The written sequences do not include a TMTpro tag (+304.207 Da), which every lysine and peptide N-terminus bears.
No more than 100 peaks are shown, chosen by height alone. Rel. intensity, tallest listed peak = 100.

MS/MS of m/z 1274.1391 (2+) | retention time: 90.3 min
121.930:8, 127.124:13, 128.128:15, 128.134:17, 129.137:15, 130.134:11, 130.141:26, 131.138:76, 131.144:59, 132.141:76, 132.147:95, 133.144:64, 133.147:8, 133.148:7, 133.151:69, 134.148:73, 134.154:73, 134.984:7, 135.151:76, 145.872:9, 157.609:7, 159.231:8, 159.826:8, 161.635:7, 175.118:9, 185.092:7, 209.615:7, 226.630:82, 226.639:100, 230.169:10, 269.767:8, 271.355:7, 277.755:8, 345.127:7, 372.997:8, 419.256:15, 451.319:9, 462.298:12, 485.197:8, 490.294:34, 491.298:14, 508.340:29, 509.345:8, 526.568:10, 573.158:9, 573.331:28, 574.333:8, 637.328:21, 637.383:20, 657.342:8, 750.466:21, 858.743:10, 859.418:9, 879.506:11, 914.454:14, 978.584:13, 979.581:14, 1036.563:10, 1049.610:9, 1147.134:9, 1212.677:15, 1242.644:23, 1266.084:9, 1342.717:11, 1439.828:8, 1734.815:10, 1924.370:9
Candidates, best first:
- NAM[Oxidation]PEDIDEYAVEIEGK (confidence 99%)
Mods: oxidation on M3 | Chemical formula: C98[13C]14H177N21[15N]4O39S | Monoisotopic mass: 2546.2707 Da | From protein: Titin (Ttn, A2ASS6) | Protein positions: 13157-13173 | Organism: Mus musculus | Residues the ladder does not order: P4-E9
Assigned peaks: 132.147 = tag reporter | 135.151 = tag reporter | 132.141 = tag reporter | 131.138 = tag reporter | 134.148 = tag reporter | 134.154 = tag reporter | 133.151 = tag reporter | 133.144 = tag reporter | 131.144 = tag reporter | 490.294 = b2 | 508.340 = y2 | 573.331 = b3-CH4SO | 130.141 = tag reporter | 750.466 = y4 | 637.328 = b3 | 637.383 = y3 | 128.134 = tag reporter | 128.128 = tag reporter | 129.137 = tag reporter | 1212.677 = y8 | 419.256 = b1 | 979.581 = y6 iso1 | 914.454 = b6-CH4SO | 491.298 = b2 iso1 | 127.124 = tag reporter | 978.584 = y6 | 462.298 = a2 | 879.506 = y5 | 130.134 = tag reporter | 451.319 = y1 | 1049.610 = y7 | 133.147 = tag reporter | 574.333 = b3-CH4SO iso1 | 509.345 = y2 iso1 | 133.148 = tag reporter

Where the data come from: Source organism: Mus musculus. Tissue fractions run on short gels, in-gel trypsin digestion, 18-plex TMT labelling, basic pH reverse phase fractionation, nano C18 LC-MS/MS (90 min gradient) on Orbitrap Exploris 480, data-dependent HCD. Recorded for this sample: run type: fraction series; material: soleus muscle; fraction: 42. The protease here was trypsin. Instrument: Orbitrap Exploris 480 (fragmentation by HCD).